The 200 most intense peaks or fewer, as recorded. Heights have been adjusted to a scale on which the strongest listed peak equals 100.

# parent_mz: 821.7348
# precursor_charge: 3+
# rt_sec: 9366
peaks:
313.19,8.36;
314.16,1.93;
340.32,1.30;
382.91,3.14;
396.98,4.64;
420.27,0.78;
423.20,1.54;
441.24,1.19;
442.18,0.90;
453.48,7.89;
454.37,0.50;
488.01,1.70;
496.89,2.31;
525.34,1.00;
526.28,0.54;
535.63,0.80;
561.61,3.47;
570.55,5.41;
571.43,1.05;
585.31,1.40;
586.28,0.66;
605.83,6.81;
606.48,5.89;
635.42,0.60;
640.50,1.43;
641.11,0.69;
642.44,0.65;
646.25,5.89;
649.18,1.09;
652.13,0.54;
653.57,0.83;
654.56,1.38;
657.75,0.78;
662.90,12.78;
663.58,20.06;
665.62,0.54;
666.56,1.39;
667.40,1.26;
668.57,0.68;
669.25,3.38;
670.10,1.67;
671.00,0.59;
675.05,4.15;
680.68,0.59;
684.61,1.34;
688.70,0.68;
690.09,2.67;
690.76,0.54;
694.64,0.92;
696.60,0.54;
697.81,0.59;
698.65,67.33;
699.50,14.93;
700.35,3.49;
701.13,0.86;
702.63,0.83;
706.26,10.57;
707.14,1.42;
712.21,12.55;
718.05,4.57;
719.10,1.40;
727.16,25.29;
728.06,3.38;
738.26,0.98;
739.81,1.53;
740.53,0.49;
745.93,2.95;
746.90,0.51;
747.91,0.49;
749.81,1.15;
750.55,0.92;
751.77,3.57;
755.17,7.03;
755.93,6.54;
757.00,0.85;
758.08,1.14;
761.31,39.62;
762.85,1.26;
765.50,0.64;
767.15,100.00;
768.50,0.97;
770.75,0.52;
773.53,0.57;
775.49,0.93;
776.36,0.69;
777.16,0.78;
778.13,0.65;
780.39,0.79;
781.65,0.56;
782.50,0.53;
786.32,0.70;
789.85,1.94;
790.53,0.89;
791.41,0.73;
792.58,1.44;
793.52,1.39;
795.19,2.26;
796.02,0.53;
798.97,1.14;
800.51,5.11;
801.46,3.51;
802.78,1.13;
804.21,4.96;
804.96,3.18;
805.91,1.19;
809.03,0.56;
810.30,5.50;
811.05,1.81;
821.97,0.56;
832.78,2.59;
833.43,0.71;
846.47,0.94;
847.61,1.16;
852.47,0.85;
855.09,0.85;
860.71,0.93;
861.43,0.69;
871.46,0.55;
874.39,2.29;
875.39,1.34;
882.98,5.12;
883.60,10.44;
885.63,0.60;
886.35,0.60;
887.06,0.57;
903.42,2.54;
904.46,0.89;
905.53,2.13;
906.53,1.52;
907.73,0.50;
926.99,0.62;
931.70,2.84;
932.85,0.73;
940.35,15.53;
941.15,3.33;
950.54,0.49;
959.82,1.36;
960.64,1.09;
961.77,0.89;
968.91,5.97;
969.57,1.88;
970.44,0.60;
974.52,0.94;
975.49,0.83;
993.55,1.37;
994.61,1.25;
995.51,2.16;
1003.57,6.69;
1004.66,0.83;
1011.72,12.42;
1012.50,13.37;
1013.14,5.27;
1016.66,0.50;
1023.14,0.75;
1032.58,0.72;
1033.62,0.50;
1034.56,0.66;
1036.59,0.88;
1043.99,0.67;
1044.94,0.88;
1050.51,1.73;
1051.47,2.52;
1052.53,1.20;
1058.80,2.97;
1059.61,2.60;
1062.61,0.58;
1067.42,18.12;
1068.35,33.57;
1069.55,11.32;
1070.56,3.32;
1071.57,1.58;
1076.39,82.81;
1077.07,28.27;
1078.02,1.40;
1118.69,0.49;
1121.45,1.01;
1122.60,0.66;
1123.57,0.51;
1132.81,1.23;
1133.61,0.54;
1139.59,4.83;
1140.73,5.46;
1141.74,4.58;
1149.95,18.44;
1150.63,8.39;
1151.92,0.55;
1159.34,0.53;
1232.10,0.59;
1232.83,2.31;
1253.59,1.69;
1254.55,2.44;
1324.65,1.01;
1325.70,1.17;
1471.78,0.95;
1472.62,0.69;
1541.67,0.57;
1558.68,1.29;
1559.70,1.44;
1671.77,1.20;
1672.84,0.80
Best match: (+229.16)-HTGPGILSM(+15.99)ANAGPNTNGSQFF
Confidence in the match: almost certain
Mods: a TMT 6/10/11-plex tag on the N-terminus and oxidation on M9; Elemental formula: C104[13C]4H164N29[15N]O34S; Calculated mass: 2462.1851 Da; Matched intensity: 38%; Protein match: Peptidyl-prolyl cis-trans isomerase A (Ppia, P17742); Species: Mus musculus; Measured neutral mass: 2462.183 Da
Labelled peaks:
| m/z | ion |
|---|---|
| 313.19 | y2 |
| 800.51 | y7 |
| 1011.72 | y9 |
| 1068.35 | y10 |
| 396.98 | b6++ |
| 905.53 | b7 |
| 453.48 | b7++ |
| 496.89 | b8++ |
| 662.90 | b11++ |
| 698.65 | b12++ |
| 727.16 | b13++ |
| 832.78 | b15++ |
| 882.98 | b16++ |
| 940.35 | b17++ |
| 968.91 | b18++ |
| 1076.39 | b20++ |
| 1149.95 | b21++ |
| 1051.47 | y10-NH3 |
| 1140.73 | b21-H2O++ |
| 906.53 | b7 isotope |
| 1052.53 | y10-NH3 isotope |
| 1069.55 | y10 isotope |

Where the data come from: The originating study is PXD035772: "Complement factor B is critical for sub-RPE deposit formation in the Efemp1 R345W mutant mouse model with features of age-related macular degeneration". Sample species: Mus musculus. The study tests whether alternative complement pathway factor B (Cfb) is needed for sub-RPE deposit formation in Efemp1 R345W knock-in mice, a model with features of age-related macular degeneration. Eye proteomes from aged mice of different genotypes were compared by TMT11 multiplexed quantitative proteomics. All runs are fractions of one pooled labelled sample. Proteins were cut into peptides with trypsin. Acquired on Orbitrap Fusion Lumos with CID. Fragment masses are of low resolution, good to about 0.5 m/z.